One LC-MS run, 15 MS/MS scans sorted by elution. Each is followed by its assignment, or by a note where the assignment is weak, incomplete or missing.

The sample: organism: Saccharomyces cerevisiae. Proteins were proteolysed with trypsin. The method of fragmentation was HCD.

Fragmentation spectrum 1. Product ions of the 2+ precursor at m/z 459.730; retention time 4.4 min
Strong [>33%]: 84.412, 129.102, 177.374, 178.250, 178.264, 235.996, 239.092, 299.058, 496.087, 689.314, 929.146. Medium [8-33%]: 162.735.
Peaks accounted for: y6 at 689.314
Interpretation: KTDDQKSP [0.60]
Measured neutral mass: 917.445 Da

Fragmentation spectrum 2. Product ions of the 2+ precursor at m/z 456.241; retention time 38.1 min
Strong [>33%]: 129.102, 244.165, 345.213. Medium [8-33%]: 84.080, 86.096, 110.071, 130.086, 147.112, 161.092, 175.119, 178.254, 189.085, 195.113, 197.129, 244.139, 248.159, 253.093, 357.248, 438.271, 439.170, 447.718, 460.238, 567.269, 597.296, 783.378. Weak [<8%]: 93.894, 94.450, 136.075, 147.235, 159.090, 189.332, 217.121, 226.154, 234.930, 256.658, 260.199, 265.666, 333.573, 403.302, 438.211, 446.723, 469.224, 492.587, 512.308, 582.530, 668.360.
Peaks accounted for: y1-H2O at 129.102, y3 at 345.213, K-NH3 immonium at 84.080, y1 at 147.112, y6 at 783.378, b4 at 567.269, y5 at 597.296, y1-NH3 at 130.086, p-NH3^2 at 447.718, y2 at 248.159, H immonium at 110.071, int(WHD) at 439.170, y4 at 460.238, W immonium at 159.090
Interpretation: KWHDPTK [0.99]
Measured neutral mass: 910.467 Da

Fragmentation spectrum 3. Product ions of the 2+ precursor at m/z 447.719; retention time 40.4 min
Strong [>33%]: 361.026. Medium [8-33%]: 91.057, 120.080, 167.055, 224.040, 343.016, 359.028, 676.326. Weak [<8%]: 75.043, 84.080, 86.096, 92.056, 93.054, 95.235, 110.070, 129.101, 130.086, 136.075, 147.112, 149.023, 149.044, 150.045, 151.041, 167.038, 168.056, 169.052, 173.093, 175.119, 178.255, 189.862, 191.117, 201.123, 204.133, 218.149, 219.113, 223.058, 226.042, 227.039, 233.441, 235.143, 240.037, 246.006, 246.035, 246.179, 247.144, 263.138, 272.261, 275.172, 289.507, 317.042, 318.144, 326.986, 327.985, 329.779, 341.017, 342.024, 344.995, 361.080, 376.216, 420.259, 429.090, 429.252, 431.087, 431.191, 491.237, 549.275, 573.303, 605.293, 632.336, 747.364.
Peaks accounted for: F immonium at 120.080, y6 at 676.326, y1-H2O at 129.101, y1 at 147.112, a2 at 191.117, y7 at 747.364, y1-NH3 at 130.086, K-NH3 immonium at 84.080, b2 at 219.113, y3 at 376.216, y2 at 275.172, y5 at 605.293, y4 at 491.237
Interpretation: FAANDTQK [0.90]
Measured neutral mass: 893.423 Da

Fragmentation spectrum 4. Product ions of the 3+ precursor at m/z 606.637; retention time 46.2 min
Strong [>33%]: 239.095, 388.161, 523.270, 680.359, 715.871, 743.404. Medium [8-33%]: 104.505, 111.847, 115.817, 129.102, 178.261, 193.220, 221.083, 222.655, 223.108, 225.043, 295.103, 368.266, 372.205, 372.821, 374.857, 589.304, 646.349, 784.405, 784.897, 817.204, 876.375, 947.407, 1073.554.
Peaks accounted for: y6 at 743.404, y14^3 at 523.270, y13^2 at 715.871, y12^2 at 680.359, b3 at 388.161, a2 at 223.108, b8 at 876.375, y6^2 at 372.205, y14^2 at 784.405, y5 at 646.349, b9 at 947.407
Interpretation: SYHAASQMAKPEDVKR [0.90]
Measured neutral mass: 1816.889 Da

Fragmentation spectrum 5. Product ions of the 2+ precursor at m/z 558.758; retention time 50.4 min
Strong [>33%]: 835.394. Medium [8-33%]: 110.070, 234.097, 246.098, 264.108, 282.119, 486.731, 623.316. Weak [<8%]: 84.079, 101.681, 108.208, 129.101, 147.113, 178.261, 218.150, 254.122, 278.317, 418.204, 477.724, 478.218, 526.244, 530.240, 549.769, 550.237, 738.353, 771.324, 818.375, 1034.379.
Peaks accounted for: y7 at 835.394, b3 at 282.119, b3-H2O at 264.108, H immonium at 110.070, y8^2 at 486.731, y7-NH3 at 818.375, y7^2 at 418.204, y1 at 147.113, y2 at 218.150, y8-H2O^2 at 477.724, a3 at 254.122, b7 at 771.324, y8-NH3^2 at 478.218, y9^2 at 530.240, y1-H2O at 129.101, p-NH3^2 at 550.237, K-NH3 immonium at 84.079
Interpretation: GSHC[+71.0371]LDSQAK [0.45]; alternatively GHSC[+71.0371]LDSQAK [0.30]
Measured neutral mass: 1115.501 Da

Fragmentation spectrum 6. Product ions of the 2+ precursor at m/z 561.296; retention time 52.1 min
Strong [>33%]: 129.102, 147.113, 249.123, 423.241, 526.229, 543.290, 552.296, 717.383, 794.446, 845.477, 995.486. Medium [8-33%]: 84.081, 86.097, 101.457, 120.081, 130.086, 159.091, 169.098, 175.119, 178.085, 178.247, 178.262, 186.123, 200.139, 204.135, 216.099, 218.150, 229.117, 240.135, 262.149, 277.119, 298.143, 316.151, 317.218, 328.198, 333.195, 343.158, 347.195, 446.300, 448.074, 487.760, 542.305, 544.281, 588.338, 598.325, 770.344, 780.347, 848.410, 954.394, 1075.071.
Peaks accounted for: y1-H2O at 129.102, y8 at 845.477, y7 at 717.383, y1 at 147.113, a2 at 249.123, p-H2O^2 at 552.296, y8^2 at 423.241, y2 at 204.135, y6 at 588.338, b2 at 277.119, y2-H2O at 186.123, y3 at 317.218, K-NH3 immonium at 84.081, L/I immonium at 86.097, y9^2 at 487.760, F immonium at 120.081, y1-NH3 at 130.086
Interpretation: FEKEAAELGK [0.99]
Measured neutral mass: 1120.577 Da

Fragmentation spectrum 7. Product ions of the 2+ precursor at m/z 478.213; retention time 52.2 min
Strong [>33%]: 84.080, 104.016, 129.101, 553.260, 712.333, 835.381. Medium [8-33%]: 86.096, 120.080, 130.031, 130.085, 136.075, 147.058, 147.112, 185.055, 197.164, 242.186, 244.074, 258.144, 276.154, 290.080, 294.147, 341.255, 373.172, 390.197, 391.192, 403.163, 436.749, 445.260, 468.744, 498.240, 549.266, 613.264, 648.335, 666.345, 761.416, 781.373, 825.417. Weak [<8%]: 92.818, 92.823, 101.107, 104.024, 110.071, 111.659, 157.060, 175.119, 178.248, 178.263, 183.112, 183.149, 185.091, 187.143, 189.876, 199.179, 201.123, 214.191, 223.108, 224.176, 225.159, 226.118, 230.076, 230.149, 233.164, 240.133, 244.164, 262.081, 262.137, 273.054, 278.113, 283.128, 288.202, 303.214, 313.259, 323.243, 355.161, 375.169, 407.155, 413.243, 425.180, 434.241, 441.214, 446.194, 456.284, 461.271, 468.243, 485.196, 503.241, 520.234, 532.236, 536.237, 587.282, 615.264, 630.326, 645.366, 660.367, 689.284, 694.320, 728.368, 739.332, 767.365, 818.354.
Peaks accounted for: y1-H2O at 129.101, y4 at 553.260, K-NH3 immonium at 84.080, y5 at 666.345, y5-H2O at 648.335, b2 at 290.080, L/I immonium at 86.096, y1 at 147.112, y3 at 390.197, a1 at 147.058, y6 at 781.373, y2 at 276.154, y2-H2O at 258.144, b3 at 403.163, y6^2 at 391.192, Y immonium at 136.075, y3-NH3 at 373.172, y1-NH3 at 130.085, K immonium at 101.107, int(YNE) at 407.155, y4-NH3 at 536.237, a3 at 375.169, a2 at 262.081
Interpretation: C[+71.0371]DIYNEK [0.90]
Measured neutral mass: 954.411 Da
Likely interfering peptide: KIVDGFM(+15.99)K (2+, m/z 477.26): b2 at 242.186, y2 at 294.147, b3 at 341.255, y3 at 441.214, b4 at 456.284, y4 at 498.240, y5 at 613.264, b6 at 660.367, y6 at 712.333, y7 at 825.417

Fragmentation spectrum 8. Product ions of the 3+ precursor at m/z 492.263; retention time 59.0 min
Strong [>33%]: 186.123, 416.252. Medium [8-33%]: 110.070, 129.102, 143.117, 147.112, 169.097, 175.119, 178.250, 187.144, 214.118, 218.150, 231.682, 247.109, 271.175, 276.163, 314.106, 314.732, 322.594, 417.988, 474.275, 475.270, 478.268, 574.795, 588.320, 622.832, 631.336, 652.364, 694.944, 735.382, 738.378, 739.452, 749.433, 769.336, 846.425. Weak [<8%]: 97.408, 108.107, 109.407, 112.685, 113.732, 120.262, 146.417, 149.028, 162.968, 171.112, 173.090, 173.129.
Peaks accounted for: a2 at 186.123, y4 at 416.252, b2 at 214.118, y12^2 at 631.336, y7 at 749.433, y1 at 147.112, y1-H2O at 129.102, y11^2 at 574.795, y2 at 218.150, H immonium at 110.070, int(LG-CO) at 143.117, int(LG) at 171.112
Interpretation: NVLGNNNPHVPTAK [0.90]
Measured neutral mass: 1473.767 Da

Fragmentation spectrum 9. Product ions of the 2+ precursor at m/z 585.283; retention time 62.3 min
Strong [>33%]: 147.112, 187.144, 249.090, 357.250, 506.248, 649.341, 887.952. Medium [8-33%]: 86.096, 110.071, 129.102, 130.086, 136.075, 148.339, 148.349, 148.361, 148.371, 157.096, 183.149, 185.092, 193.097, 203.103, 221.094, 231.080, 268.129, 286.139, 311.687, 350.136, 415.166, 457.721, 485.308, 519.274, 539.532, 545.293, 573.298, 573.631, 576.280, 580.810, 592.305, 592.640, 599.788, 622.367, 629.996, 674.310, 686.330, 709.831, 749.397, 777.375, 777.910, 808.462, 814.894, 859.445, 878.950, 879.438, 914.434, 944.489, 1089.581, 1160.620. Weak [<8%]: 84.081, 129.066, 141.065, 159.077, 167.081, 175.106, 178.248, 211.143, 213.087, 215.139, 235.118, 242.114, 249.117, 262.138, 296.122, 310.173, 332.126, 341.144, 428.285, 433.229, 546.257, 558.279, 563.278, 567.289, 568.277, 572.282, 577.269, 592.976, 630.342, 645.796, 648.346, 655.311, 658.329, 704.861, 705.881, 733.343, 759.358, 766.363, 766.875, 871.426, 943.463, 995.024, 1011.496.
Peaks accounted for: y8^2 at 506.248, y1 at 147.112, p-H2O^2 at 576.280, y1-H2O at 129.102, y1-NH3 at 130.086, H immonium at 110.071, L/I immonium at 86.096, y7^2 at 457.721, y6 at 777.375, y7 at 914.434, y8 at 1011.496, K-NH3 immonium at 84.081, b2-H2O at 141.065, y2 at 262.138, y6-H2O at 759.358, b2 at 159.077
Interpretation: GTPHEWSIDK [0.99]
Measured neutral mass: 1168.551 Da
Likely interfering peptide: M(+15.99)TTTIGYGSLHAGSHSVHGAPLK (4+, m/z 585.30): b2 at 249.090, b3 at 350.136, y3 at 357.250, y4 at 428.285, y5 at 485.308, y6 at 622.367, y8 at 808.462, y11 at 1089.581, y12 at 1160.620

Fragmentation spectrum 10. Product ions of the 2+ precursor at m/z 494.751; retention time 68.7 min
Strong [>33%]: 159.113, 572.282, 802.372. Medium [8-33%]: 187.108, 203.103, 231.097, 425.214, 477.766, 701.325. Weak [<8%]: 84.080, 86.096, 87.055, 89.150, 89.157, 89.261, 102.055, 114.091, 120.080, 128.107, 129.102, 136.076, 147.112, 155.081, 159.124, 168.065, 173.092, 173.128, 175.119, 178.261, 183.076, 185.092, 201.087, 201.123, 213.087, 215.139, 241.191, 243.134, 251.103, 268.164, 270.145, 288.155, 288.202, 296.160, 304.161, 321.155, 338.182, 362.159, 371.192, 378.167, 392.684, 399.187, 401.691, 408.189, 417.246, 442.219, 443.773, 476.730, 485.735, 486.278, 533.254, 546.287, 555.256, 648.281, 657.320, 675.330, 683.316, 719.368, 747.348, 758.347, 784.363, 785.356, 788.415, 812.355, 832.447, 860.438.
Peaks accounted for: y1 at 175.119, y4 at 546.287, y5 at 675.330, L/I immonium at 86.096, y6 at 788.415, y3 at 417.246, b2 at 201.087, a2 at 173.092, y5-H2O at 657.320, b2-H2O at 183.076, y2 at 304.161, b3-H2O at 296.160, a1 at 102.055
Interpretation: EALEELER [0.90]
Measured neutral mass: 987.487 Da

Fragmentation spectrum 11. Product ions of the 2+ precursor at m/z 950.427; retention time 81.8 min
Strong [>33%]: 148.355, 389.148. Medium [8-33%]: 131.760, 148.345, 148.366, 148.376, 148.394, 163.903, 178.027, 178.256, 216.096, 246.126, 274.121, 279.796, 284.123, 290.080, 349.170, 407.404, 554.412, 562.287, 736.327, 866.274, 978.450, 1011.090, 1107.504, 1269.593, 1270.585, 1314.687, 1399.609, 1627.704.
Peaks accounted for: b3 at 389.148, b2 at 274.121, y6 at 736.327, a2 at 246.126, y5 at 562.287, y3 at 349.170
Interpretation: VC[+71.0371]DIEYEQLC[+71.0371]NVDSK [0.90]
Measured neutral mass: 1898.839 Da

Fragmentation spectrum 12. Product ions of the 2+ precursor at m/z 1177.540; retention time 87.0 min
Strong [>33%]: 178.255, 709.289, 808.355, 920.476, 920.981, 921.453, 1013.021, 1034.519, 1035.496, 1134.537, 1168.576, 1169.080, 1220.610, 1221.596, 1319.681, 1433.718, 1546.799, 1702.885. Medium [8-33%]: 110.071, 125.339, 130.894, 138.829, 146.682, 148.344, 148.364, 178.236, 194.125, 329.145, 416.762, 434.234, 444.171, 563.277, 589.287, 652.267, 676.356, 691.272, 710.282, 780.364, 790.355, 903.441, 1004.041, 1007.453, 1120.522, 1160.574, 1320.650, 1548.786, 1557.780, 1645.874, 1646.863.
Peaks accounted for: y11 at 1221.596, y9 at 1007.453, y12 at 1320.650, b3 at 329.145, y10 at 1120.522, y5 at 589.287
Interpretation: VNDMGLETC[+71.0371]VTLGM[+15.9949]VDQDQAK [0.90]
Measured neutral mass: 2353.065 Da

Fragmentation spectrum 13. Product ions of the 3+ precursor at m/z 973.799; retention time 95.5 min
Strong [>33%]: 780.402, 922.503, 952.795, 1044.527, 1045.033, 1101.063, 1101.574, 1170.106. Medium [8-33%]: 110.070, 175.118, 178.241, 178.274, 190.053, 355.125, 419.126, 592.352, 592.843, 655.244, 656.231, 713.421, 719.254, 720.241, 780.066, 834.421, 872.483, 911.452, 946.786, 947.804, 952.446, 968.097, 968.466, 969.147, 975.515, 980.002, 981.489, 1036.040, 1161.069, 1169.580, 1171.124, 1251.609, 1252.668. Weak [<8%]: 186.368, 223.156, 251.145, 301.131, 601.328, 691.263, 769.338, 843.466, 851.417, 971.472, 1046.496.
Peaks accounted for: y19^2+i at 1101.574, y18^2+i at 1045.033, y19^2 at 1101.063, y18^2 at 1044.527, y16^2 at 922.503, y17^2 at 980.002, b1 at 190.053, b3 at 419.126, b5 at 719.254, y12^2 at 713.421, b5-CH4SO at 655.244, y10^2 at 592.352, y1 at 175.118, y20-NH3^2 at 1161.069, b3-CH4SO at 355.125, H immonium at 110.070, y21^3 at 834.421, y7 at 843.466
Interpretation: (+42.01)-M(+15.99)NDYHLEDTTSELEALRLENAQLR [0.90]
Measured neutral mass: 2918.375 Da

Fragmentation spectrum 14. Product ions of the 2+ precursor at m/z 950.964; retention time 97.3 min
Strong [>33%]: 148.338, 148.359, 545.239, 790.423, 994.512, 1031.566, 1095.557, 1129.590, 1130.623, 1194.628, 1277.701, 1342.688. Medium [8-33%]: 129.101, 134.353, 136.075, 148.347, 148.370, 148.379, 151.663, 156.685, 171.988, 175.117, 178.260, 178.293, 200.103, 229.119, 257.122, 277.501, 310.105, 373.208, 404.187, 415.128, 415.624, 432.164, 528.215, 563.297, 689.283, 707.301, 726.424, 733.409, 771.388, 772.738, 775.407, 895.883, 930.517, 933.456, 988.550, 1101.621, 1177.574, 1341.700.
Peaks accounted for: y11-CH4SO at 1031.566, y11 at 1095.557, y12-CH4SO at 1130.623, y13-CH4SO at 1277.701, y12 at 1194.628, y10 at 994.512, y8 at 790.423, y13 at 1341.700, y8-CH4SO at 726.424, y10-CH4SO at 930.517, y5 at 563.297, b7 at 707.301, b7-H2O at 689.283, y1 at 175.117, y7 at 733.409
Interpretation: SSEGAQFVTGFGGIGAM(+15.99)LR [0.90]
Measured neutral mass: 1899.913 Da

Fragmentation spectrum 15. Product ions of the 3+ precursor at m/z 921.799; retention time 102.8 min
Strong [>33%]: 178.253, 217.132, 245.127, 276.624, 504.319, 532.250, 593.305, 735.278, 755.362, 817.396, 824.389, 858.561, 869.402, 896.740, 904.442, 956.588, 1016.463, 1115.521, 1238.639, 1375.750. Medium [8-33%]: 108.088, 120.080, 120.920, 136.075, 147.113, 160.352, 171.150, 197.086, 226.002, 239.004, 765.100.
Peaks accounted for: y4 at 504.319, b7 at 869.402, b9 at 1115.521, b8 at 1016.463, y8 at 956.588, y13 at 1375.750, F immonium at 120.080, y1 at 147.113
Interpretation: HFQNQVDFVC[+71.0371]VSGSTSPIIEPLFK [0.90]
Measured neutral mass: 2762.375 Da